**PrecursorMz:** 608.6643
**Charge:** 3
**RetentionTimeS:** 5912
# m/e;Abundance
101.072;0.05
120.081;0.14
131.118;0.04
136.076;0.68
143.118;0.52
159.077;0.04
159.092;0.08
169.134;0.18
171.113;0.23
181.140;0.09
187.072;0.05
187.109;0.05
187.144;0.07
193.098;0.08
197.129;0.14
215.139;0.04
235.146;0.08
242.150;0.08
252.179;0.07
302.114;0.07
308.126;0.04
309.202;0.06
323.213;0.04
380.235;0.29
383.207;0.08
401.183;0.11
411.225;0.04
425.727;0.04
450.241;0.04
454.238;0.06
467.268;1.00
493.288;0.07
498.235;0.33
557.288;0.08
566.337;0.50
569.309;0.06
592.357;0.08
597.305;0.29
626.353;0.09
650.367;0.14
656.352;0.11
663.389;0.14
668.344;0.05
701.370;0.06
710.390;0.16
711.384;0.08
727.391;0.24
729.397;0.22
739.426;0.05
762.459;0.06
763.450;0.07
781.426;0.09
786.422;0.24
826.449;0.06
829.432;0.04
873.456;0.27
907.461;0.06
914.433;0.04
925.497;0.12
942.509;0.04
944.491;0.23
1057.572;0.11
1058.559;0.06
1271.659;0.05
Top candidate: AVPVWDVLASGYVSGAAR[Label:13C(6)]
Posterior probability: 99%
Modified residues: a heavy SILAC label on R18 | Theoretical neutral mass: 1822.9673 Da | Mass error: +2.1 ppm | Intensity explained: 71% | Protein: Epiplakin (EPPK1, P58107) | Observed mass: 1822.971 Da | Order taken from the database: A1-V2, P3-W5
Peak labels: {"136.076": "Y immonium", "143.118": "a2", "159.077": "internal-AS", "159.092": "W immonium", "169.134": "internal-VP-CO", "171.113": "b2", "181.140": "y1", "187.109": "internal-VS", "197.129": "internal-VP", "252.179": "y2", "302.114": "internal-WD", "308.126": "internal-SGY", "323.213": "y3", "380.235": "y4", "383.207": "internal-PVW", "401.183": "internal-VWD", "450.241": "y5-NH3", "467.268": "y5", "498.235": "internal-PVWD", "566.337": "y6", "597.305": "internal-PVWDV", "668.344": "b6", "710.390": "internal-PVWDVL", "711.384": "y7-H2O", "729.397": "y7", "786.422": "y8", "873.456": "y9", "944.491": "y10", "1057.572": "y11", "1271.659": "y13"}

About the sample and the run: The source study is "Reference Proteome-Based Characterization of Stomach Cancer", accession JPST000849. The origin of the sample is Homo sapiens. Cleavage enzyme: trypsin. Tandem mass spectra were obtained on Q Exactive by means of HCD fragmentation.